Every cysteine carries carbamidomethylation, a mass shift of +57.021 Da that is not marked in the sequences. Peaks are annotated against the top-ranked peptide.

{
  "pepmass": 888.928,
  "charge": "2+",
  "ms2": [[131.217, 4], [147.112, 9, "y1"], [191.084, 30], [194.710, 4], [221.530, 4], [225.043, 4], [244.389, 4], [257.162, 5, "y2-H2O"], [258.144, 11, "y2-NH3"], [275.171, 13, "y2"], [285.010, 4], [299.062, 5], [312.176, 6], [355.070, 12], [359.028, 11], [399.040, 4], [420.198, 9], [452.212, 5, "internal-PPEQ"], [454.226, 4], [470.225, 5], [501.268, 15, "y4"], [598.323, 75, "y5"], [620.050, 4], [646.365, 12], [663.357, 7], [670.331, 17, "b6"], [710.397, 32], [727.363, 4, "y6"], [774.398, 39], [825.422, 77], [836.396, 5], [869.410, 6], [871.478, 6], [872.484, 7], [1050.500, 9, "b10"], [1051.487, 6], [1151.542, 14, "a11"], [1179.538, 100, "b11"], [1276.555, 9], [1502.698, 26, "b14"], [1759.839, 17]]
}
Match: AGQQERPGPEEPPEQK
Confidence: probable, 90%
Modified residues: none
Theoretical neutral mass: 1775.8438 Da
Explained intensity: 47%
Bonds covered: 6 of 15
Protein: Methylated-DNA--protein-cysteine methyltransferase (ogt2, A0ABY3ZAY3)
Protein's organism: Streptomyces rimosus
Observed mass: 1775.841 Da
Residues whose order the peaks leave open: A1-R6, P7-E10, P13-E14

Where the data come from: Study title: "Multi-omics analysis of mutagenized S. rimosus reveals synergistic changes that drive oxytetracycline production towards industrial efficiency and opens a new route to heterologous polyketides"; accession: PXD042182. Organism: Streptomyces rimosus subsp. rimosus. Conditions of this sample: material: cells. Enzymatic digestion was performed using trypsin. Instrument for these spectra: Q Exactive HF. The peak lists were processed by MaxQuant, which moves fragments of known charge to their 1+ m/z.